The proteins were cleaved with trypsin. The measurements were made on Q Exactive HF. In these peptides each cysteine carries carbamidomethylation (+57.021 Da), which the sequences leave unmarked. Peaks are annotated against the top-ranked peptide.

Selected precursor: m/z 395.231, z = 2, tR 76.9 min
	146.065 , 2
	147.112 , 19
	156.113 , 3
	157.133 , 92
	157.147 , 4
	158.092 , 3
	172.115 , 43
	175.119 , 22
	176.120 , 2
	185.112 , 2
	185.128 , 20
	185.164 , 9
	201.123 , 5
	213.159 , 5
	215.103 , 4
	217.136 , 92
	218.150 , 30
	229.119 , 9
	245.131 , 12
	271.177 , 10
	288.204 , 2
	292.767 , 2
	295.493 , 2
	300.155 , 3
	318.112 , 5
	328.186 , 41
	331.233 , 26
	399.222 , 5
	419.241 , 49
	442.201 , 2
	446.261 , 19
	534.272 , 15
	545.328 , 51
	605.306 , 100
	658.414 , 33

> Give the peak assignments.
mz,ion
147.112,y1
218.150,y2
331.233,y3
446.261,y4
545.328,y5
658.414,y6
245.131,b2
201.123,y2-NH3
217.136,a2
300.155,internal DLA
328.186,internal LVD
399.222,internal VDLA

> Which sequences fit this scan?
MLVDLAK (99%)

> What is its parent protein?
Glucose-6-phosphate isomerase (GPI, P06744), residues 67 to 73.

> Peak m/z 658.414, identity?
m/z 658.414 is identified as y6, representing the last 6 residues (LVDLAK), charge 1+.

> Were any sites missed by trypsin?
No site was missed.